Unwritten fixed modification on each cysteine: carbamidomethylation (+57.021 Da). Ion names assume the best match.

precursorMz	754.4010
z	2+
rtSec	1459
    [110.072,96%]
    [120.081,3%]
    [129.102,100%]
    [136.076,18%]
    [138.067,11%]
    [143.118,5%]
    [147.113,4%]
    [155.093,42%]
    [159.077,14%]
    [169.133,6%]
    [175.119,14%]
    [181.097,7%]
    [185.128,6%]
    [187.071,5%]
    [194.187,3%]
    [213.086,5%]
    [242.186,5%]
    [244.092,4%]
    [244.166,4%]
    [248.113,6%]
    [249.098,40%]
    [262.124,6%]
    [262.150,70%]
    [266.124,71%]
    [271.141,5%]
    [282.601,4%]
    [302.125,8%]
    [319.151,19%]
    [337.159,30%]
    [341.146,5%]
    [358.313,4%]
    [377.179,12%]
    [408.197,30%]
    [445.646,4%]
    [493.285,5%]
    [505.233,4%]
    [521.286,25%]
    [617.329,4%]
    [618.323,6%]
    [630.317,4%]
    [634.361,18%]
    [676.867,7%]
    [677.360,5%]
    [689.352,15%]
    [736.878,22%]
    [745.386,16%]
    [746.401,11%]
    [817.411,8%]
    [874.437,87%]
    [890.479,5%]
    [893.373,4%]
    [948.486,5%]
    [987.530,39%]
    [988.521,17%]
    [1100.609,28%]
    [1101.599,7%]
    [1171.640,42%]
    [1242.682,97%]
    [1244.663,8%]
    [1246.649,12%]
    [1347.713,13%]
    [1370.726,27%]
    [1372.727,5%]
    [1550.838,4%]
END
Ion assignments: 175.119 [y1 +R]; 262.150 [y2 +S]; 377.179 [y3 +D]; 505.233 [y4 +Q]; 618.323 [y5 +L]; 689.352 [y6 +A]; 817.411 [y7 +Q]; 874.437 [y8 +G]; 987.530 [y9 +L]; 1100.609 [y10 +L]; 1171.640 [y11 +A]; 1242.682 [y12 +A]; 1370.726 [y13 +Q]; 266.124 [b2 +HQ]; 337.159 [b3 +A]; 408.197 [b4 +A]; 521.286 [b5 +L]; 634.361 [b6 +L]; 890.479 [b9 +GQA]; 1246.649 [b12 +LQD]; 676.867 [y13-H2O++]; 677.360 [y13-NH3++]; 248.113 [b2-H2O]; 249.098 [b2-NH3]; 319.151 [b3-H2O]; 617.329 [b6-NH3]; 493.285 [b10-H2O++]; 745.386 [p-H2O++]; 185.128 [int(AL)]; 244.092 [int(QD)]; 271.141 [int(QAA)]; 110.072 [imm. H]
Putative IDs:
  HQAALLGQALQDSR: 0.99
Chemical formula: C63H106N22O21
Monoisotopic mass: 1506.7903 Da
Matched intensity: 70%
From protein: Thioredoxin reductase 1, cytoplasmic (TXNRD1, Q16881)
Position in protein: 221-234
Taxon: Homo sapiens
Observed mass: 1506.787 Da

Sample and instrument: Sample species: Homo sapiens. Sample conditions: run type: fraction series; strain: MHCC97H; material: cells; health: hepatocellular carcinoma; method: Q Exactive, data-dependent LC-MS/MS; fraction: fraction 7. Precursor fragmentation: HCD.